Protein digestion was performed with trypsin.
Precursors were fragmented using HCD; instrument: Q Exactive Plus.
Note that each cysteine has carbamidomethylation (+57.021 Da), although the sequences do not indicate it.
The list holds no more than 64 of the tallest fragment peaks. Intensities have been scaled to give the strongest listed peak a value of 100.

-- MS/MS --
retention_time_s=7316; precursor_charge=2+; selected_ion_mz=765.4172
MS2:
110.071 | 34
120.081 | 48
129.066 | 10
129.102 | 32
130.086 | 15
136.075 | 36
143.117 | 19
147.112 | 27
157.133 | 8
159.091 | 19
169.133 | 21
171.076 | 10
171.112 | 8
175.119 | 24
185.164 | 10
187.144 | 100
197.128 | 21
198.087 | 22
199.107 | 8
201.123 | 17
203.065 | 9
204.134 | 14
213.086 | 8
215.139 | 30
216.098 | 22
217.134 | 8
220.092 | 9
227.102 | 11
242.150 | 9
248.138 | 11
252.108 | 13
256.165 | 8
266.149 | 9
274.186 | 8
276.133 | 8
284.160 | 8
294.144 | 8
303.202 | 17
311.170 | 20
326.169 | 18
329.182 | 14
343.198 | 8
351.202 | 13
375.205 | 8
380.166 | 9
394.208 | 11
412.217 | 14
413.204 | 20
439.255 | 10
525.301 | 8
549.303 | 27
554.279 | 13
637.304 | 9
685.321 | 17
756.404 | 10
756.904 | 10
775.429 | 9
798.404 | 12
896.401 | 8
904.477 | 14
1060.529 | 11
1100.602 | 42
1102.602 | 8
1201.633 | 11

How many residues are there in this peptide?
The peptide is 14 residues long.

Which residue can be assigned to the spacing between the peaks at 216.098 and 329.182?
Observed 113.084, residue mass 113.084, matched to leucine or isoleucine (L/I).

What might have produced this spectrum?
  QSITPVEIDMIVGK 99%

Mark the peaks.
  129.102 y1-H2O
  130.086 y1-NH3
  147.112 y1
  198.087 b2-H2O
  204.134 y2
  216.098 b2
  303.202 y3
  311.170 b3-H2O
  326.169 internal-PVE
  329.182 b3
  412.217 b4-H2O
  413.204 b4-NH3
  439.255 internal-PVEI
  554.279 internal-PVEID
  685.321 internal-PVEIDM
  756.404 precursor-H2O²⁺
  756.904 precursor-NH3²⁺
  775.429 y7
  904.477 y8
  1100.602 y10
  1201.633 y11

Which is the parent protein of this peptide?
Profilin-2 (Pfn2, Q9JJV2), residues 41 to 54.

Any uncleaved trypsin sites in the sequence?
There are none.

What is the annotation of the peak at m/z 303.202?
The peak at m/z 303.202 is the ion y3, which here means the last 3 residues (VGK), charge 1+.